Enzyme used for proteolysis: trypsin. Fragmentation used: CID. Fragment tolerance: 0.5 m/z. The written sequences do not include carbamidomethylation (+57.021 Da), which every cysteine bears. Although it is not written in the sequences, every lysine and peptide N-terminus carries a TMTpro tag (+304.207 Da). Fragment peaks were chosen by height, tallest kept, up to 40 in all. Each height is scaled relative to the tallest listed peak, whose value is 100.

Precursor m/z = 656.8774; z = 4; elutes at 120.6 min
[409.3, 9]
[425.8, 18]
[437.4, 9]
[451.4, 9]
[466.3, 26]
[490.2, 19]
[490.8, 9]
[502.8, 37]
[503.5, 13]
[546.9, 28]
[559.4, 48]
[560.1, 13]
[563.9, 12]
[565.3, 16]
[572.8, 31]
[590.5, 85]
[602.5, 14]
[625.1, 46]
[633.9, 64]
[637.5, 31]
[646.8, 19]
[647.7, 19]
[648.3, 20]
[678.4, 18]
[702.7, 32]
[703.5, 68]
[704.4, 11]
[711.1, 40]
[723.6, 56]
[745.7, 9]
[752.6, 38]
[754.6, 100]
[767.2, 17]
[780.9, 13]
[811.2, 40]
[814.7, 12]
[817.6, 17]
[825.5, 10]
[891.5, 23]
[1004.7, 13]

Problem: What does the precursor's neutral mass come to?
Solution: With 1.00728 as the proton mass, (m/z − 1.00728) × 4 = 2623.480 Da.

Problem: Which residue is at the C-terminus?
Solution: R (arginine).

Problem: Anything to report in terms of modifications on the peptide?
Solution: No modification to report.

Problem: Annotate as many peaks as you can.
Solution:
425.8  y4++
503.5  y10+++
546.9  y6++
590.5  a3 or y7++
711.1  y9++
723.6  b11++
754.6  y10++
767.2  b12++
811.2  y11++
814.7  b13-H2O++
891.5  b6

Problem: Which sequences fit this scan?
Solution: AELGTDLLSQLSLEDQKR
Est. probability: 99%

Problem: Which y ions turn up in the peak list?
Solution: y4, y6, y9, y10 and y11.

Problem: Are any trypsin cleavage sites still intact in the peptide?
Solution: 1; cleavage was missed after K17.

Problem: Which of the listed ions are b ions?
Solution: b6, b11 and b12.

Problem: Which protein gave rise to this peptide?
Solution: Structural maintenance of chromosomes protein 3 (SMC3, Q9UQE7), residues 779 to 796.